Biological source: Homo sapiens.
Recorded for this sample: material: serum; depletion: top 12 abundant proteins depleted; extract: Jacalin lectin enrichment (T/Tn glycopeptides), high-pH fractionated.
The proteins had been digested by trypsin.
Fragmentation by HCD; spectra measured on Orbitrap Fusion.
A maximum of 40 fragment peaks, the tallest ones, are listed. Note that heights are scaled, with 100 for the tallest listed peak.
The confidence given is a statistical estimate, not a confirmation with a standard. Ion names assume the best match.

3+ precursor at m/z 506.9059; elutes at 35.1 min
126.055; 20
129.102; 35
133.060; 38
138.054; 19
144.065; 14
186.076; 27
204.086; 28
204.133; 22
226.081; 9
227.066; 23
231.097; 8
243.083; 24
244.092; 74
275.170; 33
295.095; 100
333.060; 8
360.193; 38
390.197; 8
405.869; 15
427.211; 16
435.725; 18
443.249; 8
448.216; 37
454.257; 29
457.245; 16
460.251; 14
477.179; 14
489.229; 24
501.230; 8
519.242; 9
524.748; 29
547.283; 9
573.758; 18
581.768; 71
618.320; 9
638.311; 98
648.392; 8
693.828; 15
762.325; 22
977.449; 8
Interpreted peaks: y(2) (204.133); y(3) (275.170); y(4) (390.197); y(5) (519.242); y(7) (762.325); y(9) (977.449); y(9)(2+) (489.229); y(10)(2+) (524.748); y(11)(2+) (581.768); y(12)(2+) (638.311); b(2) (244.092); y(1)-18 (129.102); y(13)-17(2+) (693.828); b(2)-18 (226.081); b(2)-17 (227.066); b(8)-18(2+) (427.211); parent-17(3+) (501.230)
Top candidate: DQINASKNEEDAGK
Estimated confidence: 0.99
Alternatives: none
Modified residues: none; Monoisotopic mass: 1517.6958 Da; Source protein: Heterogeneous nuclear ribonucleoprotein A/B (HNRNPAB, Q99729); Position in protein: 57-70; Organism: Homo sapiens; Observed mass: 1517.696 Da; Termini: one end was not made by the enzyme